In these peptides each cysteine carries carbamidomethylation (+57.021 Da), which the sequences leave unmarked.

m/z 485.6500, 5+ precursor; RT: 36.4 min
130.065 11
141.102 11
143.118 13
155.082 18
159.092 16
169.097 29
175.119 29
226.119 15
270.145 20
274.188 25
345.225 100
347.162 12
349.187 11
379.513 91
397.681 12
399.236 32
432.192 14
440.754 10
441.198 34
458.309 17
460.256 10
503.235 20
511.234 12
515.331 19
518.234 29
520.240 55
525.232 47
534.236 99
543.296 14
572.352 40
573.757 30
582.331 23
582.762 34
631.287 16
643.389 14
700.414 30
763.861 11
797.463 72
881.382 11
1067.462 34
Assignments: [(141.102, "int PA-CO"), (155.082, "int PG"), (159.092, "imm. W"), (169.097, "int PA"), (175.119, "y1"), (226.119, "int PGA"), (270.145, "int PAT"), (274.188, "y2"), (345.225, "y3"), (397.681, "b7++"), (399.236, "y9++"), (432.192, "b8-H2O++"), (440.754, "y10-H2O++"), (441.198, "b8++"), (458.309, "y4"), (460.256, "int PPPPA"), (515.331, "y5"), (525.232, "b9-H2O++"), (534.236, "b9++"), (572.352, "y6"), (573.757, "b10-H2O++"), (582.331, "y13++"), (582.762, "b10++"), (631.287, "b11++"), (643.389, "y7"), (700.414, "y8"), (763.861, "b14++"), (797.463, "y9"), (881.382, "b8"), (1067.462, "b9")]
Leading candidate: AGNREHESWPPPPATPGAGGLAVR [0.99]
Modified residues: none
Precursor mass error: +1.7 ppm
Matched intensity: 76%
Backbone bonds with an ion: 15 of 23
Protein: N-acetylglucosamine-1-phosphodiester alpha-N-acetylglucosaminidase (NAGPA, Q9UK23)
Location: 56-79
Measured neutral mass: 2423.214 Da

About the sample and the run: Organism(s): Homo sapiens. The digesting enzyme was trypsin. How were the ions fragmented? By HCD.